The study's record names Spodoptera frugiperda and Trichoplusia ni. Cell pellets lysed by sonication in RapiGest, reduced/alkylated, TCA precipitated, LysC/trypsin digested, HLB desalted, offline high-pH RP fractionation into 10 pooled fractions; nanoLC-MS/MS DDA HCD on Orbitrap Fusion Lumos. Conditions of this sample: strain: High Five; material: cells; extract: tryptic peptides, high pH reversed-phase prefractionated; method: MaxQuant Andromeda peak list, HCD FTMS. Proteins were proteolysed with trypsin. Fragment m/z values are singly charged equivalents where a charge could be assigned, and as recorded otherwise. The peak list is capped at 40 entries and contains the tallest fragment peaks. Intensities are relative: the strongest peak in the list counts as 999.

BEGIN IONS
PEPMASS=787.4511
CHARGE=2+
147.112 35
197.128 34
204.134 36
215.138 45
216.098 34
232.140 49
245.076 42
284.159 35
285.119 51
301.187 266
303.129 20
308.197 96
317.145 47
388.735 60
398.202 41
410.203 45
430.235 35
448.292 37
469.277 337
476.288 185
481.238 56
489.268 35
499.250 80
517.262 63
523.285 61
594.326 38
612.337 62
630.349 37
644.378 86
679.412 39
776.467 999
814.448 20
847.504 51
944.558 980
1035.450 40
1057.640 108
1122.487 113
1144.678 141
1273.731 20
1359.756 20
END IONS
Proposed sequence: LTSGASLPAPPLPAPGK, 99%
Chemical formula: C72H120N18O21
Theoretical neutral mass: 1572.8875 Da
Mass error: +0.1 ppm
Backbone bonds with an ion: 11 of 16
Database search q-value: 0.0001
Protein match: Tudor domain-containing protein 7 (LOC113496904, A0A7E5VUS5)
Species: Trichoplusia ni
Precursor neutral mass: 1572.888 Da
Order not shown by the fragments: L1-T2, S3-A5, P11-L12, P13-A14
Fragment ions: y1+ 147.11, y2+ 204.13, y3+ 301.19, y5+ 469.28, y7+ 679.41, y8+ 776.47, y8++ 388.74, y9+ 847.50, y10+ 944.56, y11+ 1057.64, y12+ 1144.68, y15+ 1359.76, b2+ 215.14, b5+ 430.24, b6+ 517.26, b7+ 630.35, b14+ 1273.73, b2-H2O+ 197.13, b3-H2O+ 284.16, b6-H2O+ 499.25, b7-H2O+ 612.34, a6+ 489.27, int SGA 216.10, int SGAS 303.13, int PPL 308.20, int TSGA 317.15, int PAPPL 476.29